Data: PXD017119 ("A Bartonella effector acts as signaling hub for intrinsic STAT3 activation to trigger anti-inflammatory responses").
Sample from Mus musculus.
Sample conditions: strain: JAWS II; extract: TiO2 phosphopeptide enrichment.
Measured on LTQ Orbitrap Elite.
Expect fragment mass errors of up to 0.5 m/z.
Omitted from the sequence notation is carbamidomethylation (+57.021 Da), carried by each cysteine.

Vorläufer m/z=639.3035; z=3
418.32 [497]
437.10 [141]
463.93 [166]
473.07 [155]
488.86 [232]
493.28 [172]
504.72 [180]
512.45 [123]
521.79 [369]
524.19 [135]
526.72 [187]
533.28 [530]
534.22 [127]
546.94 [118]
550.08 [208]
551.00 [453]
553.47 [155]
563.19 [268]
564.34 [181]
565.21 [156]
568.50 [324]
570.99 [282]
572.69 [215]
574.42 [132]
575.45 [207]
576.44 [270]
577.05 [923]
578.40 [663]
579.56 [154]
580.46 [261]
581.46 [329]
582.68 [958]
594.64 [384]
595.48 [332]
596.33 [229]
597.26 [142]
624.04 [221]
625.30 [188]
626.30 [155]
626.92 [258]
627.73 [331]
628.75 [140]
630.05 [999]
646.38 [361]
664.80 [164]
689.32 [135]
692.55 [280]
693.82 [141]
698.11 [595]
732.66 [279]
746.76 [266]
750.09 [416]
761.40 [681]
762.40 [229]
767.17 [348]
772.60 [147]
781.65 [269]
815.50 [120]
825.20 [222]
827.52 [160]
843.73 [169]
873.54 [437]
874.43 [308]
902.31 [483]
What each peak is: 418.32 -> y4, 533.28 -> y5, 646.38 -> y6, 761.40 -> y7, 874.43 -> y8, 698.11 -> y14^2, 781.65 -> y15^2, 873.54 -> y17^2, 582.68 -> y17^3, 902.31 -> y18^2, 521.79 -> b11^2, 578.40 -> b12^2, 692.55 -> b14^2, 750.09 -> b15^2, 534.22 -> y5 13C, 762.40 -> y7 13C
Plausible peptides:
1) LGPSS(+79.97)PAHSGALDLDGVSR, 0.60
2) LGPSSPAHS(+79.97)GALDLDGVSR, 0.35